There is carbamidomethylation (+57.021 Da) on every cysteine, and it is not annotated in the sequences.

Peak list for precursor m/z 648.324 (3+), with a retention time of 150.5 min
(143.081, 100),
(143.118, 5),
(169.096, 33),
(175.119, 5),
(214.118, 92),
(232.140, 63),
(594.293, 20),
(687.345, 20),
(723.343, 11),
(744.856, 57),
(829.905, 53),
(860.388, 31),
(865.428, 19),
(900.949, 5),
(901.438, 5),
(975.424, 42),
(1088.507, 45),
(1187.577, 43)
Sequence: AAAAGIDSVVLDHTQFDGR
Conf.: 0.99
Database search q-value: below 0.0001 | Neutral mass: 1941.950 Da
What each peak is:
143.081: b_2
175.119: y_1
214.118: b_3
232.140: y_2
594.293: y_10++
687.345: y_12++
723.343: y_6
744.856: y_13++
829.905: y_15++
865.428: y_16++
900.949: y_17++
975.424: y_8
1088.507: y_9
1187.577: y_10

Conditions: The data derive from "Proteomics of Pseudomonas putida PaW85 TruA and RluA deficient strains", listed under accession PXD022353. The sample comes from Pseudomonas putida KT2440. Experimental condition: strain: PaW85 (KT2440 isogenic); material: whole cells; genotype: rluA deletion; medium: M9 glucose + casamino acids; time: mid-log phase. The proteins had been digested by trypsin. Spectra were acquired on LTQ Orbitrap XL.